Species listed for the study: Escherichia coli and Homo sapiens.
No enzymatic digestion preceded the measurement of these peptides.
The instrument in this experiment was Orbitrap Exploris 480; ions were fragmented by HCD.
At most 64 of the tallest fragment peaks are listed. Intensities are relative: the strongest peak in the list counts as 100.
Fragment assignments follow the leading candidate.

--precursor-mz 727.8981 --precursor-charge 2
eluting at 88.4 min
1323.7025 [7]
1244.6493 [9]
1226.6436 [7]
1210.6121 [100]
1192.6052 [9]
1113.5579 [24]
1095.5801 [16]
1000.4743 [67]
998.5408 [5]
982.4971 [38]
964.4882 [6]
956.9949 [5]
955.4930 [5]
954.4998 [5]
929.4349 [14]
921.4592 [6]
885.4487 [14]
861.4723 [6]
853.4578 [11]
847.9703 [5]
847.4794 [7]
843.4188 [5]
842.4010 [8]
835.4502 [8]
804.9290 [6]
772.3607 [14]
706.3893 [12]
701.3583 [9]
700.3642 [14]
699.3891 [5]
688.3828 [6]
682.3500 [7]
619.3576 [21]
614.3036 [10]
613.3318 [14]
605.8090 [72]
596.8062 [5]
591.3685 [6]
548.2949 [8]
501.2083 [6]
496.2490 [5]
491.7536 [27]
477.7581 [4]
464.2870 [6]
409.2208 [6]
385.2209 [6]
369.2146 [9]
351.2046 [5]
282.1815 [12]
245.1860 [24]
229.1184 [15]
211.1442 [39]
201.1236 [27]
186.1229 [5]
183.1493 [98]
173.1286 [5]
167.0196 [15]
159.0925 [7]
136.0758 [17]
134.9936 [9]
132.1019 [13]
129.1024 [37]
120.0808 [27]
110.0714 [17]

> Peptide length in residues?
Length: 13 residues.

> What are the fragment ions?
132.1019 (y1 +L), 245.1860 (y2 +L), 1244.6493 (y11), 211.1442 (b2 +PI), 282.1815 (b3 +A), 369.2146 (b4 +S), 619.3576 (b6 +IH), 706.3893 (b7 +S), 853.4578 (b8 +F), 982.4971 (b9 +E), 491.7536 (b9++), 1095.5801 (b10 +L), 548.2949 (b10++), 1210.6121 (b11 +D), 605.8090 (b11++), 1323.7025 (b12 +L), 955.4930 (y8-H2O), 1226.6436 (y11-H2O), 351.2046 (b4-H2O), 464.2870 (b5-H2O), 688.3828 (b7-H2O), 835.4502 (b8-H2O), 964.4882 (b9-H2O), 1192.6052 (b11-H2O), 596.8062 (b11-H2O++), 183.1493 (a2), 954.4998 (a9), 173.1286 (internal SI-CO), 201.1236 (internal SI), 229.1184 (internal LD), 409.2208 (internal ASIH), 501.2083 (internal HSFE), 110.0714 (H immonium), 120.0808 (F immonium)

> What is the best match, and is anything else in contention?
PIASIHSFELDLL
Match confidence: firm, 99%

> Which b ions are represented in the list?
b2, b3, b4, b6, b7, b8, b9, b10, b11 and b12.

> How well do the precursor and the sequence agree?
With a calculated m/z of 727.8981, the error comes to 0.0 ppm.

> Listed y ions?
y1, y2 and y11.